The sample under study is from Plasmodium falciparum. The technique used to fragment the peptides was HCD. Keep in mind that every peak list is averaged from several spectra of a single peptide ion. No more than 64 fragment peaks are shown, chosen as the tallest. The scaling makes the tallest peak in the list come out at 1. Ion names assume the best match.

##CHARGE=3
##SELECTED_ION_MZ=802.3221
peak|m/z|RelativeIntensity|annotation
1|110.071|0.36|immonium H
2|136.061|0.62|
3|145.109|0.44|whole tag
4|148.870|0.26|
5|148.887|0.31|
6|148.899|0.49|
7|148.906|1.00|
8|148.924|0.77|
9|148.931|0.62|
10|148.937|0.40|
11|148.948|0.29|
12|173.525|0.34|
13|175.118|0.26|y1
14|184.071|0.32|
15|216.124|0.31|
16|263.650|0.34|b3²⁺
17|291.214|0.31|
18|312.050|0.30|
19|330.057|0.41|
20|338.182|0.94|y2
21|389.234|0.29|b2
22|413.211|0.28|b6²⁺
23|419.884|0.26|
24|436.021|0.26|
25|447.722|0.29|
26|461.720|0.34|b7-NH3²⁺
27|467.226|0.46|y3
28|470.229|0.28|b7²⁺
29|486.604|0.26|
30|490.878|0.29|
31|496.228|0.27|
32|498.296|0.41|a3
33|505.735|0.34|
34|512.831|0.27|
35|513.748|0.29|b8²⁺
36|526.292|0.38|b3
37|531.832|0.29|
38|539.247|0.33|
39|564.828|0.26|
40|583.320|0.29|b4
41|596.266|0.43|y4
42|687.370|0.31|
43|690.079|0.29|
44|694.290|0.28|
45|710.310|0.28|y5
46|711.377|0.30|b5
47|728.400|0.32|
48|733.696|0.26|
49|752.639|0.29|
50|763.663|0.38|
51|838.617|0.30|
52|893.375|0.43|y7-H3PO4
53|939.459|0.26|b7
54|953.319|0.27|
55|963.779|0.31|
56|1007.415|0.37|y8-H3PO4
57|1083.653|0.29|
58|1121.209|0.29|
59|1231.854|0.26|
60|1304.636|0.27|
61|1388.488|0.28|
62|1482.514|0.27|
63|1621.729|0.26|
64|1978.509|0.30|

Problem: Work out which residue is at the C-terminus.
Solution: Arginine [R].

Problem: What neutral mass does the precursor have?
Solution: 2403.944 Da, from (m/z − 1.00728) × 3.

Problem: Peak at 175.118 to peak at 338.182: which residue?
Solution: Difference 163.064, in line with tyrosine (Y) (residue mass 163.063).

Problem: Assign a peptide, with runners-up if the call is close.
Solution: (itraq4)-MLHGQNNSNC(cam)NS(ph)NNEEYR
Confidence in the match: confident

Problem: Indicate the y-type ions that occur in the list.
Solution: y1, y2, y3, y4 and y5.

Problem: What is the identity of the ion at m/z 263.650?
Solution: The annotation at m/z 263.650 is b3²⁺, which stands for the first 3 residues (MLH), charge 2+.

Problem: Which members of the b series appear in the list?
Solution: b2, b3, b4, b5, b6, b7 and b8.